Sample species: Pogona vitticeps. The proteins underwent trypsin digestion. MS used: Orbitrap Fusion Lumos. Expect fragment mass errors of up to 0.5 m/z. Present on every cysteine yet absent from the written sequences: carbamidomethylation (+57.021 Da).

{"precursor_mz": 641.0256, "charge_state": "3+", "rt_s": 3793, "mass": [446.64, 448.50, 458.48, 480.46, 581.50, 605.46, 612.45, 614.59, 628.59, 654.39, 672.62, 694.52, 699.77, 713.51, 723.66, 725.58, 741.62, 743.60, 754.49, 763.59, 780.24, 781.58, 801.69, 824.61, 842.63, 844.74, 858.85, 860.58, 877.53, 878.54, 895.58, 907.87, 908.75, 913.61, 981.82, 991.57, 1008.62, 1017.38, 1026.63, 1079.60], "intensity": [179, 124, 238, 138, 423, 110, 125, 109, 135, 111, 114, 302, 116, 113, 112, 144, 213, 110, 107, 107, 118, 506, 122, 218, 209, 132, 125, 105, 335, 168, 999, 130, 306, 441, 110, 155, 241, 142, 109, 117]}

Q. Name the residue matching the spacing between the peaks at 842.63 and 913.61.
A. Gap 70.98: alanine (A), residue mass 71.04.

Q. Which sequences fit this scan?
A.
1) AVEKLSITALNSLTGEFK | very high, 99%

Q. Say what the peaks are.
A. 448.50 is y8++ or b9-H2O++; 480.46 is y4; 581.50 is y5; 605.46 is b12-H2O++; 614.59 is b12++; 628.59 is b6; 694.52 is y6; 723.66 is b7-H2O; 741.62 is b7; 781.58 is y7; 824.61 is b8-H2O; 842.63 is b8; 895.58 is y8; 913.61 is b9; 1008.62 is y9; 1079.60 is y10